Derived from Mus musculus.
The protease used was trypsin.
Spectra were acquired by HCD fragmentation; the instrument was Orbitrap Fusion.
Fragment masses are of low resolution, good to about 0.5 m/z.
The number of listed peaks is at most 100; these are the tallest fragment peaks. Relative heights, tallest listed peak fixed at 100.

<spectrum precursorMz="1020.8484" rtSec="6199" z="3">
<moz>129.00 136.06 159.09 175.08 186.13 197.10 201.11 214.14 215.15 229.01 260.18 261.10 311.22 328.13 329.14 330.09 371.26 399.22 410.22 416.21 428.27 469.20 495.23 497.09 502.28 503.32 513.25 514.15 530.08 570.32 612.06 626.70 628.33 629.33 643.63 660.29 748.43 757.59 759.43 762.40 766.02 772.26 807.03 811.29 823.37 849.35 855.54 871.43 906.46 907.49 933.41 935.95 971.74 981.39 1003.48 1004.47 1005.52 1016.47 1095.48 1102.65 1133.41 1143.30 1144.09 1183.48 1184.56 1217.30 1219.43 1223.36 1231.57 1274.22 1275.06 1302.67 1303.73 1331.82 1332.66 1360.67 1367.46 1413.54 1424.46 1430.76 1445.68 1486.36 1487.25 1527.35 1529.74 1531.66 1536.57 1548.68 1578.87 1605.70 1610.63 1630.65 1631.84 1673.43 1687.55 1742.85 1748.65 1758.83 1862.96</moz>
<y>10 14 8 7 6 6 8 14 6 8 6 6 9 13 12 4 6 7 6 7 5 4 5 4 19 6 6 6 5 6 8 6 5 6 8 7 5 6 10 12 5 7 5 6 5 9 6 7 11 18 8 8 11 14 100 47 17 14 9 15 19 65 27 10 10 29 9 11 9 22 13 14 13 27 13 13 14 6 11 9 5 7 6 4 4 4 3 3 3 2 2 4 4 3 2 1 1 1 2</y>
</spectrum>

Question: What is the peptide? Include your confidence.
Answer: VNNADDFPNLFRQVQAEVPGSPIFVMR
Confidence in the match: confident, 99%

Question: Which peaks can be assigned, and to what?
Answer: y1 = 175.08 | y6 = 762.40 | y7 = 849.35 | y8 = 906.46 | y9 = 1003.48 | y9^2 = 502.28 | y10 = 1102.65 | y11 = 1231.57 | y12 = 1302.67 | y13 = 1430.76 | y14 = 1529.74 | y16^2 = 907.49 | y17^2 = 981.39 | y20^2 = 1143.30 | y22^2 = 1274.22 | y23^2 = 1331.82 | y24^2 = 1367.46 | y25^2 = 1424.46 | b2 = 214.14 | b3 = 328.13 | b4 = 399.22 | b5 = 514.15 | b6 = 629.33 | b13 = 1531.66 | b14 = 1630.65 | b15 = 1758.83 | b2-17 = 197.10 | b5-17 = 497.09 | b14-18^2 = 807.03 | a2 = 186.13 | a4 = 371.26 | y9 isotope = 1004.47 | y12 isotope = 1303.73 | b14 isotope = 1631.84